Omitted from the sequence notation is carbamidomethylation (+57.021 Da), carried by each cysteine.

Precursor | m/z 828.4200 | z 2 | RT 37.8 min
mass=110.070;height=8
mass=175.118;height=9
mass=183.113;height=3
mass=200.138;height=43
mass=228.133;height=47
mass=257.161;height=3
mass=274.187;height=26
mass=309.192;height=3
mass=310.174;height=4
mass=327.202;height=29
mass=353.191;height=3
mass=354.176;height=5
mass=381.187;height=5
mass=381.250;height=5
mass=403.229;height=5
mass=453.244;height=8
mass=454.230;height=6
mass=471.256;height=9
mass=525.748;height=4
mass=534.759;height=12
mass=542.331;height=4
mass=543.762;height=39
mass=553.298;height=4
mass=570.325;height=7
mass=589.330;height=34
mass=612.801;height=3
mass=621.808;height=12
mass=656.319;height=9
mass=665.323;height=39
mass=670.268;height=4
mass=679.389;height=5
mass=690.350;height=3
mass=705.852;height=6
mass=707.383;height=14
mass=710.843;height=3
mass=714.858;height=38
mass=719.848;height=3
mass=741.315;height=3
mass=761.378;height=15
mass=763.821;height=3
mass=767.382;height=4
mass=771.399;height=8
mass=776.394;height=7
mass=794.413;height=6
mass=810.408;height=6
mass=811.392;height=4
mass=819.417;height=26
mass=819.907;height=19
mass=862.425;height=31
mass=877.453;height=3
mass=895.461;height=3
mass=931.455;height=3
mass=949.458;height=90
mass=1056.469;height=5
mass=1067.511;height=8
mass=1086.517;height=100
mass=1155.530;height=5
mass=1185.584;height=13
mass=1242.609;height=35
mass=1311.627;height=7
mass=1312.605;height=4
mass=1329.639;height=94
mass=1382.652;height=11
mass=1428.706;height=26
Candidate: NLVSGVHSTGDSVEVR (very high, 99%)
Modifications: none
Chemical formula: C68H114N22O26
Theoretical neutral mass: 1654.8275 Da
Cleavages seen: 13 of 15
From protein: Rhoptry neck protein RON5 (RON5, S8ERS3)
Organism: Toxoplasma gondii
Stretches of unproven order: G10-D11, S12-V13
Peak labels:
175.118: y1
274.187: y2
403.229: y3
589.330: y5
761.378: y7
862.425: y8
949.458: y9
1086.517: y10
543.762: y10^2+
1185.584: y11
1242.609: y12
621.808: y12^2+
1329.639: y13
665.323: y13^2+
1428.706: y14
714.858: y14^2+
771.399: y15^2+
228.133: b2
327.202: b3
471.256: b5
570.325: b6
707.383: b7
794.413: b8
895.461: b9
1067.511: b11
1382.652: b14
257.161: y2-17
931.455: y9-18
534.759: y10-18^2+
612.801: y12-18^2+
1311.627: y13-18
1312.605: y13-17
656.319: y13-18^2+
705.852: y14-18^2+
309.192: b3-18
310.174: b3-17
453.244: b5-18
454.230: b5-17
553.298: b6-17
690.350: b7-17
877.453: b9-18
525.748: b11-17^2+
200.138: a2
542.331: a6
679.389: a7
819.417: precursor-18^2+
819.907: precursor-17^2+
381.187: int(SGVH)
110.070: H immonium

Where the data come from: Species sampled: Toxoplasma gondii ME49. Experimental condition: strain: ME49; extract: in-gel tryptic digest. Protein cleavage by trypsin. The spectra were recorded on Orbitrap Eclipse.